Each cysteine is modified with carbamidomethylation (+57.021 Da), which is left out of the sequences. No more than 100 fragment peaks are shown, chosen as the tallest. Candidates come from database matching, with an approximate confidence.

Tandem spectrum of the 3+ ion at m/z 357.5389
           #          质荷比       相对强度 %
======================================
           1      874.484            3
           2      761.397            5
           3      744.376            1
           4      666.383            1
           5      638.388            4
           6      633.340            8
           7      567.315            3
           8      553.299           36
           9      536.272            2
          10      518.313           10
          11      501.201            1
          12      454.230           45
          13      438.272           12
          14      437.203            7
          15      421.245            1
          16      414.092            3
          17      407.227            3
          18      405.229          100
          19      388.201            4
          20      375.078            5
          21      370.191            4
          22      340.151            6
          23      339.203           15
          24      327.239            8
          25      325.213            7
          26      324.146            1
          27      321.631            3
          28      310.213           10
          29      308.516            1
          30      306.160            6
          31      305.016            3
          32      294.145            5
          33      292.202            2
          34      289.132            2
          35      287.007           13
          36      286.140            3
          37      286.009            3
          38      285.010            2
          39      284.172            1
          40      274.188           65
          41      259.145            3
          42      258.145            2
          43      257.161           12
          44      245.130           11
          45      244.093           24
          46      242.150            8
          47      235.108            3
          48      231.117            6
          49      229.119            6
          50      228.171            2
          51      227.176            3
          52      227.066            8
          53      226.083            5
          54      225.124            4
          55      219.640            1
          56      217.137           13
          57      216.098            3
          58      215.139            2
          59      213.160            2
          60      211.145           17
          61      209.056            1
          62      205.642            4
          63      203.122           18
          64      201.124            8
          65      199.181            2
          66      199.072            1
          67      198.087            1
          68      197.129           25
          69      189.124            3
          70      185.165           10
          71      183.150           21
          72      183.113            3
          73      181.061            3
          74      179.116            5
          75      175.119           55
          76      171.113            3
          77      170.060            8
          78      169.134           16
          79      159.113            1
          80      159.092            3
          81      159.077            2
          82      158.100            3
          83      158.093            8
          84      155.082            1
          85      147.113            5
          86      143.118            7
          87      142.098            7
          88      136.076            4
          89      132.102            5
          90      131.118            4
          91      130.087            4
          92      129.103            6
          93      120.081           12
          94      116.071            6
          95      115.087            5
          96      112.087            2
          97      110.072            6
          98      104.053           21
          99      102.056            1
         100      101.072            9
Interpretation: VPLQDLMVR (firm, 99%)
Chemical formula: C47H83N13O13S; Theoretical neutral mass: 1069.5954 Da; From protein: Aspartyl aminopeptidase (DNPEP, Q9ULA0); Protein positions: 410-418; Species: Homo sapiens
Ion assignments: 175.119 y1; 274.188 y2; 405.229 y3; 518.313 y4; 633.340 y5; 761.397 y6; 874.484 y7; 197.129 b2; 310.213 b3; 438.272 b4; 553.299 b5; 666.383 b6; 158.093 y1-NH3; 257.161 y2-NH3; 388.201 y3-NH3; 744.376 y6-NH3; 179.116 b2-H2O; 292.202 b3-H2O; 421.245 b4-NH3; 536.272 b5-NH3; 169.134 a2; 638.388 a6; 183.150 internal PL-CO; 201.124 internal DL-CO; 203.122 internal MV-CO; 211.145 internal PL; 216.098 internal QD-CO; 217.137 internal LM-CO; 229.119 internal DL; 231.117 internal MV; 242.150 internal LQ; 244.093 internal QD; 245.130 internal LM; 339.203 internal PLQ; 454.230 internal PLQD; 567.315 internal PLQDL; 101.072 imm(Q); 104.053 imm(M); 112.087 imm(R-NH3)

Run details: The biological source of the sample is Homo sapiens. Recorded for this sample: material: bladder tissue; method: LC-MS/MS, Q Exactive HF. The protease used was trypsin. Note that fragmentation was by HCD.